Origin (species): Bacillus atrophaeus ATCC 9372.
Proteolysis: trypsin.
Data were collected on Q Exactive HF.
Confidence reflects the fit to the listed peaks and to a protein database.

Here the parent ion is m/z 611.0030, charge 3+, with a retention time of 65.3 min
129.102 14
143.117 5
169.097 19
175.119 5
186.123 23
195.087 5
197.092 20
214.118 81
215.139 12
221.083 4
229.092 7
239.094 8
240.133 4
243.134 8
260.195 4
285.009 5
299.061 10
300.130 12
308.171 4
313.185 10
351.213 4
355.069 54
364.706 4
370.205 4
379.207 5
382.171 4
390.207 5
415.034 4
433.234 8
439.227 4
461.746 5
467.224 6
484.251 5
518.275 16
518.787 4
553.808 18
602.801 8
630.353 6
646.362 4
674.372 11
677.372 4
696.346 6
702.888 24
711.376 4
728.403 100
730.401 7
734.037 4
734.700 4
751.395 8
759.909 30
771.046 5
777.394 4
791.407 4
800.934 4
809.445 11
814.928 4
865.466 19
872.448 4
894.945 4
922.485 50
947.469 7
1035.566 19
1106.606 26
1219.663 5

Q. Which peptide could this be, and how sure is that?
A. VNVNGGAIALGHPIGASGAR
Conf.: secure
Also possible: n/a

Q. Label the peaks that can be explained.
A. 175.119 [y(1)] | 390.207 [y(4)] | 728.403 [y(8)] | 364.706 [y(8)++] | 865.466 [y(9)] | 433.234 [y(9)++] | 922.485 [y(10)] | 461.746 [y(10)++] | 1035.566 [y(11)] | 1106.606 [y(12)] | 553.808 [y(12)++] | 674.372 [y(15)++] | 702.888 [y(16)++] | 759.909 [y(17)++] | 809.445 [y(18)++] | 214.118 [b(2)] | 313.185 [b(3)] | 484.251 [b(5)] | 711.376 [y(8)-NH3] | 751.395 [y(17)-NH3++] | 800.934 [y(18)-NH3++] | 197.092 [b(2)-NH3] | 467.224 [b(5)-NH3] | 677.372 [b(15)-NH3++] | 186.123 [a(2)] | 195.087 [int. GH] | 229.092 [int. NGG] | 300.130 [int. NGGA] | 308.171 [int. LGH] | 379.207 [int. ALGH]